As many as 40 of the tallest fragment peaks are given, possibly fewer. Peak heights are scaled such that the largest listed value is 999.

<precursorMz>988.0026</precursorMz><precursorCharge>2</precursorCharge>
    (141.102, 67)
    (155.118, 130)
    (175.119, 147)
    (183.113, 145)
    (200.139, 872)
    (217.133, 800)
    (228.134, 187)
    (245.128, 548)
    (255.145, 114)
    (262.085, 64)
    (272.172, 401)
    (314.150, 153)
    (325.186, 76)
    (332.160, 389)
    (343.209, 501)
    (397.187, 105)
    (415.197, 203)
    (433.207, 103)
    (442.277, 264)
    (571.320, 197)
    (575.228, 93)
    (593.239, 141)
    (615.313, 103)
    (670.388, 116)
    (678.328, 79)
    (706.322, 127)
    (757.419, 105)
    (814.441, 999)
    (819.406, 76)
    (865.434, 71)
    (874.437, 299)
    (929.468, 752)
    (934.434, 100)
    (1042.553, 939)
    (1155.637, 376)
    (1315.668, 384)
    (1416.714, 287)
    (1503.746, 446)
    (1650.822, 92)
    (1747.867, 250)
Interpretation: NIPFSTC[+57.0215]ILN[+0.9840]GSVEVAPR
Confidence in the match: confident, 99%
Chemical formula: C86H139N23O28S; Calculated mass: 1973.9881 Da; Error: +1.3 ppm; Share of listed intensity explained: 90%; Bonds covered: 16 of 17; Source protein: ATP phosphoribosyltransferase (hisG, B6EJ87); Species: Aliivibrio salmonicida; Measured neutral mass: 1973.991 Da; Stretches of unproven order: N1-I2
Assigned peaks:
- y1, 175.119
- a2, 200.139
- internal PF-CO, 217.133
- b2, 228.134
- internal PF, 245.128
- y2-NH3, 255.145
- internal TC[+57.0215], 262.085
- y2, 272.172
- internal PFS-H2O, 314.150
- b3, 325.186
- internal PFS, 332.160
- y3, 343.209
- internal PFST, 433.207
- y4, 442.277
- y5, 571.320
- internal PFSTC[+57.0215], 593.239
- y6, 670.388
- internal PFSTC[+57.0215]I, 706.322
- y7, 757.419
- y8, 814.441
- y16-H2O++, 865.434
- y16++, 874.437
- y9, 929.468
- y10, 1042.553
- y11, 1155.637
- y12, 1315.668
- y13, 1416.714
- y14, 1503.746
- y15, 1650.822
- y16, 1747.867

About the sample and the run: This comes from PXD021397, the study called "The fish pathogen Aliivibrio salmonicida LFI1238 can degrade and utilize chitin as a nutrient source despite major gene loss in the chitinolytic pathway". Sample organism: Aliivibrio salmonicida LFI1238. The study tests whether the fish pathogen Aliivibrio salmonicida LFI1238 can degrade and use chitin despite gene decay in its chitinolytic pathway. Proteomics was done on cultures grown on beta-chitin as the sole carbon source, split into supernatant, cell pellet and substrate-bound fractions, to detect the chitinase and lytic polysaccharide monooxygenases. Conditions of this sample: strain: LFI1238; medium: minimal medium with 1% beta-chitin as sole carbon source; time: mid-exponential phase. The peptides come from proteins digested with trypsin. Acquisition details: instrument Q Exactive, fragmentation HCD.